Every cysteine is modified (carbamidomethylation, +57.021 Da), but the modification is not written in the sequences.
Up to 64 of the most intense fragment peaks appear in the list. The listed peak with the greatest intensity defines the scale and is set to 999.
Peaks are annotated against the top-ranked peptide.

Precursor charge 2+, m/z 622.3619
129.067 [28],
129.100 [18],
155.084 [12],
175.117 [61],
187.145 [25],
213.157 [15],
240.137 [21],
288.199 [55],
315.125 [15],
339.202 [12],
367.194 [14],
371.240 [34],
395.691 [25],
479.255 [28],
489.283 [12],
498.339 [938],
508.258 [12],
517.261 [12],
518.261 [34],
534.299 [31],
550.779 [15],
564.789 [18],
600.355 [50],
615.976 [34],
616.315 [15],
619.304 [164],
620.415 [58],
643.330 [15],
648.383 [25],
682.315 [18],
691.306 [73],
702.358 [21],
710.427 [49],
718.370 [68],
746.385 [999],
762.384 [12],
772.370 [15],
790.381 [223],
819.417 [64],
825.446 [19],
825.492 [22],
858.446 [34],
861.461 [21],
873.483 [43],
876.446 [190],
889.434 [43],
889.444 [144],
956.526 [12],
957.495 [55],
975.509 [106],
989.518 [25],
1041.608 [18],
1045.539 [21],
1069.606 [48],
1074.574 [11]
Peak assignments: 175.117 [y(1)] | 288.199 [y(2)] | 498.339 [y(4)] | 710.427 [y(6)] | 873.483 [y(7)] | 371.240 [b(3)] | 534.299 [b(4)] | 746.385 [b(6)] | 956.526 [b(8)] | 1069.606 [b(9)] | 187.145 [a(2)] | 1041.608 [a(9)]
What it could be: {"TIRYPDPLIR": 0.50, "TLRYPDPLIR": 0.50}

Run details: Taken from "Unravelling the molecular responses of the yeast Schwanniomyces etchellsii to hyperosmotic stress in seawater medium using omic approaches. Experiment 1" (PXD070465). Proteins were proteolysed with trypsin. Instrument for these spectra: TripleTOF 6600+.